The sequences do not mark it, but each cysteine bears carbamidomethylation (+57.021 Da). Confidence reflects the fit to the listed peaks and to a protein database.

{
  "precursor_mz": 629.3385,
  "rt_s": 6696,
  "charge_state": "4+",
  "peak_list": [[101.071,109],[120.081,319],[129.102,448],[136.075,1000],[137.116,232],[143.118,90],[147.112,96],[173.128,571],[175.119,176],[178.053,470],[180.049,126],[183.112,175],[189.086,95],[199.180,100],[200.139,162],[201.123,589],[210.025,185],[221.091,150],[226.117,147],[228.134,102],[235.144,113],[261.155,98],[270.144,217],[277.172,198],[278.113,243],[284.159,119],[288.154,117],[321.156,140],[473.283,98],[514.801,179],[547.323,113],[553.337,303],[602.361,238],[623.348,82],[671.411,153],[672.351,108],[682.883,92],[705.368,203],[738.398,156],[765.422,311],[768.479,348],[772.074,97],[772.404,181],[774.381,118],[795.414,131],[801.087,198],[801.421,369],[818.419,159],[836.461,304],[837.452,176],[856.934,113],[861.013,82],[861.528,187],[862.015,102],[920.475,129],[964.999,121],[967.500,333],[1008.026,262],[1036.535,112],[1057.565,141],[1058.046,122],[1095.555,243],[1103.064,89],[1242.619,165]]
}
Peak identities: Imm-Q at 101.07, Imm-F at 120.08, Imm-Y at 136.08, a2 at 173.13, y1 at 175.12, b2-H2O at 183.11, internal-ST at 189.09, internal-NL-CO at 200.14, b2 at 201.12, internal-NL at 228.13, internal-STV-H2O at 270.14, b3-H2O at 284.16, internal-STV at 288.15, y5 at 602.36, y17³⁺ at 672.35, b19³⁺ at 705.37, y19³⁺ at 738.40, y6 at 765.42, y20³⁺ at 772.07, y20³⁺+i at 772.40, y21³⁺ at 801.09, y21³⁺+i at 801.42, y7 at 836.46, y14²⁺ at 856.93, y8 at 967.50, y17²⁺ at 1008.03, y18²⁺ at 1057.57, y9 at 1095.56, y10 at 1242.62
Matches:
  ISTVVSSKEVNKFQMAYSNLLR (0.99)
Precursor error: -2.5 ppm | Bonds covered: 14 of 21

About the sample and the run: Origin (species): Homo sapiens. Sample conditions: material: UPS1 protein standard spike-in; dose: 300 fmol UPS1; method: Q Exactive shotgun LC-MS/MS. Digest: trypsin. Fragmentation was carried out by HCD.